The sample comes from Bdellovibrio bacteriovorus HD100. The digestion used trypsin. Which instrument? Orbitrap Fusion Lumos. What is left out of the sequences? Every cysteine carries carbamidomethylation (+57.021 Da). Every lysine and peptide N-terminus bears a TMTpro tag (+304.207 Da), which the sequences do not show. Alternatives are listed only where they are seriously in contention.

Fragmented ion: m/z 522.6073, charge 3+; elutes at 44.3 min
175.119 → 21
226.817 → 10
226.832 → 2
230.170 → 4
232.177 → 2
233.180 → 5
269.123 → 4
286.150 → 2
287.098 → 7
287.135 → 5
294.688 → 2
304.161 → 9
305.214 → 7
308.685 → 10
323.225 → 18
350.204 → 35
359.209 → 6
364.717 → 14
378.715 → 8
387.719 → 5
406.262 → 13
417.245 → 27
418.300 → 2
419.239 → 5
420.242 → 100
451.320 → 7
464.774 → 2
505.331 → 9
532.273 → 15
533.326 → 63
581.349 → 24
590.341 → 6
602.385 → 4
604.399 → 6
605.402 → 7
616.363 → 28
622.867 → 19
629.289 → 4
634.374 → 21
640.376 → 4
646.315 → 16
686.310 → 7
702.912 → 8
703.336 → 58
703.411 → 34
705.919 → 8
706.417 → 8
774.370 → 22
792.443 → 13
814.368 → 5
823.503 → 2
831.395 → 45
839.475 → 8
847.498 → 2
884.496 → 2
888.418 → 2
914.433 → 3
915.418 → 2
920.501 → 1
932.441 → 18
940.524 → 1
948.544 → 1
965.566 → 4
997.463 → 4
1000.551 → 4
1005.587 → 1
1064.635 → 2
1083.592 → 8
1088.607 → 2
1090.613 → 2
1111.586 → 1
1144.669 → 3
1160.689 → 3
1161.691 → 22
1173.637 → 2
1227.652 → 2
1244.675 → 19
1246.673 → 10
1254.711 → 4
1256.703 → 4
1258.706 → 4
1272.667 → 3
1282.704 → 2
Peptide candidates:
1. DITTGAGNDIER 99%
Mods: only the fixed ones | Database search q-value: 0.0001 | Protein match: ATP-dependent zinc metalloprotease FtsH 1 (ftsH1, Q6MLS7) | Species: Bdellovibrio bacteriovorus | Neutral mass: 1564.800 Da
Matched peaks: y1 175.119; y2-H2O 286.150; int GND 287.098; y2-NH3 287.135; y2 304.161; intact tag 305.214; y3 417.245; b1 420.242; a2 505.331; y4 532.273; b2 533.326; b3-H2O 616.363; y5-NH3 629.289; b3 634.374; y5 646.315; y6-NH3 686.310; y6 703.336; y7 774.370; b5 792.443; y8-NH3 814.368; y8 831.395; y9-H2O 914.433; y9-NH3 915.418; b7 920.501; y9 932.441